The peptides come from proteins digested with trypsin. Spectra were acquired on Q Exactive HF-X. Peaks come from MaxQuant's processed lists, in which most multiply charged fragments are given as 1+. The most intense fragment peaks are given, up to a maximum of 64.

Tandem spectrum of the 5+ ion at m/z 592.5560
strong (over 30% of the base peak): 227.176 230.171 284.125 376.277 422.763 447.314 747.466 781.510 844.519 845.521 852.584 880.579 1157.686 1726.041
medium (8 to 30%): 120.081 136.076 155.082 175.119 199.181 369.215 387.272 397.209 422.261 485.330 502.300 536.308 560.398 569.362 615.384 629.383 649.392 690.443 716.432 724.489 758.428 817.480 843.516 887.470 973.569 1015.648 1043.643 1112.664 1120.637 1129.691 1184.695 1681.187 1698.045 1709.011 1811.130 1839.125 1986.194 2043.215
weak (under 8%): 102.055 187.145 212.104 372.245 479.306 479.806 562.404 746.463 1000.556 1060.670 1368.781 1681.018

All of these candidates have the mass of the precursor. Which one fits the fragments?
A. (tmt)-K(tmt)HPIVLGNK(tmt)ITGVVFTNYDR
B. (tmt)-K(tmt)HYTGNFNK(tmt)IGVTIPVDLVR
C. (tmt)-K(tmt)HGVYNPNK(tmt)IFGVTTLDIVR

C
b and y ions matched to peaks: 3 for A, 4 for B and 18 for C.

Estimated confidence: high
Assignments:
1157.69  b6
1726.04  b9
230.17  cleaved tag
880.58  b4
852.58  a4
781.51  b3
2043.22  b12
502.30  y4
1043.64  b5
387.27  y3
1698.05  a9
569.36  internal-PNK(tmt)
1839.13  b10
175.12  y1
615.38  y5
817.48  y7
1709.01  b9-NH3
716.43  y6
120.08  immonium F
1986.19  b11
1015.65  a5
136.08  immonium Y
973.57  y9
1811.13  a10
1120.64  y10
724.49  b2
1129.69  a6
1368.78  b8